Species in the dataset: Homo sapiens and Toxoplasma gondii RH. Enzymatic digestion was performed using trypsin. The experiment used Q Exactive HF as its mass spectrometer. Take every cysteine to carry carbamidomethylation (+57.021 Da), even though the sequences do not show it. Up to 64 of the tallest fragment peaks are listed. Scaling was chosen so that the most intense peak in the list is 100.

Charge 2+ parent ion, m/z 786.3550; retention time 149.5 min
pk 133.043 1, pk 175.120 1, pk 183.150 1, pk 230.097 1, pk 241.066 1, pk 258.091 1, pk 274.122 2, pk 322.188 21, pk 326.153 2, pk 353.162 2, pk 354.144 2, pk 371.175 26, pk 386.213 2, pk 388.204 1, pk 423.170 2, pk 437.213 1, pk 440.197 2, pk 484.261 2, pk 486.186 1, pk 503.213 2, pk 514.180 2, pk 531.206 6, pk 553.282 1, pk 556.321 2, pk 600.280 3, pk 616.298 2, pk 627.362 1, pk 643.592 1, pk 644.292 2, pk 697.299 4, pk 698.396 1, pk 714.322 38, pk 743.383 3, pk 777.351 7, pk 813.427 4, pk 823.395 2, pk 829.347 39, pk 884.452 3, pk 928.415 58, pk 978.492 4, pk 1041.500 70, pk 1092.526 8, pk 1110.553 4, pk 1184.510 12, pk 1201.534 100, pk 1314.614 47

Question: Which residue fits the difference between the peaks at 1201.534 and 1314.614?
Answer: Observed 113.080, residue mass 113.084, matched to leucine or isoleucine (L/I).

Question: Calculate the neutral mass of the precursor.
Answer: The m/z less the proton mass (1.00728), all multiplied by 2, is 1570.695 Da.

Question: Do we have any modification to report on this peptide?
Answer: None.

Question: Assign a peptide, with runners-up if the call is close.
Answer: CPLCLVDNYDFR, 99%

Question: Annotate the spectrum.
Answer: [(175.12, "y_1 +R"), (322.19, "y_2 +F"), (437.21, "y_3 +D"), (600.28, "y_4 +Y"), (714.32, "y_5 +N"), (829.35, "y_6 +D"), (928.42, "y_7 +V"), (1041.50, "y_8 +L"), (1201.53, "y_9 +C"), (1314.61, "y_10 +L"), (258.09, "b_2 +CP"), (371.18, "b_3 +L"), (531.21, "b_4 +C"), (644.29, "b_5 +L"), (697.30, "y_5-NH3"), (1184.51, "y_9-NH3"), (353.16, "b_3-H2O"), (133.04, "a_1"), (230.10, "a_2"), (503.21, "a_4"), (616.30, "a_5"), (777.35, "parent-H2O++"), (274.12, "internal LC"), (484.26, "internal PLCL")]

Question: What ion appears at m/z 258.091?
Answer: That's b_2 at m/z 258.091, in other words the first 2 residues (CP), charge 1+.

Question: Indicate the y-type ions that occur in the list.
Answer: y1, y2, y3, y4, y5, y6, y7, y8, y9 and y10.